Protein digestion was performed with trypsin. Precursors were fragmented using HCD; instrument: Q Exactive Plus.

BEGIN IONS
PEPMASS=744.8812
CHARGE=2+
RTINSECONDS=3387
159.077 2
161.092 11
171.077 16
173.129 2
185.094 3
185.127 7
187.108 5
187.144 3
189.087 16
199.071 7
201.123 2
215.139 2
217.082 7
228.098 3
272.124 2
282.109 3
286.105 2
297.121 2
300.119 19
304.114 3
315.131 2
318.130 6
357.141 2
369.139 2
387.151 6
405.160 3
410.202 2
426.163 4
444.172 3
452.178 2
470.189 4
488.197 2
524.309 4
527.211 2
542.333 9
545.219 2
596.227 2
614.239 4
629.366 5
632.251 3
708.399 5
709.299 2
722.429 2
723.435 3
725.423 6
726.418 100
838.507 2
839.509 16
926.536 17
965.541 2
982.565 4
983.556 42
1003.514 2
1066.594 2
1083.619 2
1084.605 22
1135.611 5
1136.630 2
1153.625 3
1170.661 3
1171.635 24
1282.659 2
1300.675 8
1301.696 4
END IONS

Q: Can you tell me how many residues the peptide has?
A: 14 residues.

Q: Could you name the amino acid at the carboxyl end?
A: The residue is arginine (R).

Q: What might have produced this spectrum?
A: TSESTGSLPSPFLR(+10) - secure

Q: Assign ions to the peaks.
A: 185.127 [y1]; 542.333 [y4]; 629.366 [y5]; 726.418 [y6]; 839.509 [y7]; 926.536 [y8]; 983.556 [y9]; 1084.605 [y10]; 1171.635 [y11]; 1300.675 [y12]; 189.087 [b2]; 318.130 [b3]; 405.160 [b4]; 965.541 [y9-H2O]; 1066.594 [y10-H2O]; 1153.625 [y11-H2O]; 1282.659 [y12-H2O]; 171.077 [b2-H2O]; 300.119 [b3-H2O]; 387.151 [b4-H2O]; 488.197 [b5-H2O]; 545.219 [b6-H2O]; 632.251 [b7-H2O]; 161.092 [a2]; 159.077 [int. TG]; 173.129 [int. SL-CO]; 185.094 [int. PS]; 199.071 [int. SE-H2O]; 201.123 [int. SL]; 217.082 [int. SE]; 286.105 [int. SES-H2O]; 304.114 [int. SES]